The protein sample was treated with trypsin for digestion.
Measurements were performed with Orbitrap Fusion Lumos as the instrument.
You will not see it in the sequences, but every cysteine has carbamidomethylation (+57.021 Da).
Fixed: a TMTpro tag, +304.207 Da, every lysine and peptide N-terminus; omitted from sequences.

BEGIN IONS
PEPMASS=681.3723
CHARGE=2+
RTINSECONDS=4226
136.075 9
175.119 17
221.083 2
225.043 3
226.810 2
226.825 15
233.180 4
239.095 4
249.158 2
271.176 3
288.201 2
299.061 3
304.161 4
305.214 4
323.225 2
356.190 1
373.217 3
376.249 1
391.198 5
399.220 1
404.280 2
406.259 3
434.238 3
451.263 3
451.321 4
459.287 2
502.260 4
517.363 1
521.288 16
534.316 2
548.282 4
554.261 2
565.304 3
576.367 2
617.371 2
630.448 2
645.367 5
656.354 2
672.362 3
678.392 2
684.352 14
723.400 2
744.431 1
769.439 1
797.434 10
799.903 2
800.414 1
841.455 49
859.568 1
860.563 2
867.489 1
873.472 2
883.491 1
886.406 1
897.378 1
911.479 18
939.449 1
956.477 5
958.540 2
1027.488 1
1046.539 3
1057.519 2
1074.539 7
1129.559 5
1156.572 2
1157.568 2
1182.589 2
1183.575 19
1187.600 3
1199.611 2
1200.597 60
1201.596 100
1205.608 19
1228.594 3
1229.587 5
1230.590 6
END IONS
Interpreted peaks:
175.119: y1
288.201: y2
451.263: y3
565.304: y4
678.392: y5
841.455: y6
956.477: y7
406.259: b1
521.288: b2
684.352: b3
797.434: b4
911.479: b5
1074.539: b6
271.176: y2-NH3
434.238: y3-NH3
548.282: y4-NH3
939.449: y7-NH3
1057.519: b6-NH3
656.354: a3
769.439: a4
1046.539: a6
672.362: precursor-H2O++
391.198: internal YLN
554.261: internal YLNY
136.075: Imm-Y
305.214: whole tag
Putative peptide: TDYLNYLR (0.99)
Mods: only the fixed ones; Molecular formula: C56[13C]7H97N13[15N]2O18; Precursor error: -0.8 ppm; Matched intensity: 38%; Residues the ladder does not order: none